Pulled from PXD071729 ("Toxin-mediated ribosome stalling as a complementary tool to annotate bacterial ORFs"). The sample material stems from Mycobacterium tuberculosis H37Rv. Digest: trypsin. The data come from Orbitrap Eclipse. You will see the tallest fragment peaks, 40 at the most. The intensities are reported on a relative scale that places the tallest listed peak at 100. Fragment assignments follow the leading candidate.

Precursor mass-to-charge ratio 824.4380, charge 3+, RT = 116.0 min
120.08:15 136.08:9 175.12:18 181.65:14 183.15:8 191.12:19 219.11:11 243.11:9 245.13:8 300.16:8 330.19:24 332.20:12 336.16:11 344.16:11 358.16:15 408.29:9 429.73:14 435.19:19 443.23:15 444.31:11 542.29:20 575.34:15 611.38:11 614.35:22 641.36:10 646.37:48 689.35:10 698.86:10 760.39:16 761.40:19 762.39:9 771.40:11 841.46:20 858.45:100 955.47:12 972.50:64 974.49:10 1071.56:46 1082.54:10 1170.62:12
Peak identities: F immonium at 120.08; y1 at 175.12; a2 at 191.12; b2 at 219.11; internal GGQ at 243.11; internal DLA at 300.16; b3 at 332.20; internal TGGQ at 344.16; internal LED at 358.16; y8^2 at 429.73; b4-18 at 443.23; y5 at 575.34; y6 at 646.37; b6 at 689.35; b7 at 760.39; y7 at 761.40; b8-18 at 841.46; y8 at 858.45; y9-17 at 955.47; y9 at 972.50; y10 at 1071.56; y11 at 1170.62
Possible identities:
#1 AFLEDLAVVTGGQVVNPDAGMVLR (confidence 99%)
Chemical formula: C109H179N29O34S | Monoisotopic mass: 2470.2890 Da | Error: +1.3 ppm | Explained intensity: 69% | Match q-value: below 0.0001 | From protein: Chaperonin GroEL 1 (groEL1, P9WPE9) | Position in protein: 285-308 | Taxon: Mycobacterium tuberculosis | Residues whose order the peaks leave open: A1-F2, E4-L6, V8-Q13, G20-L23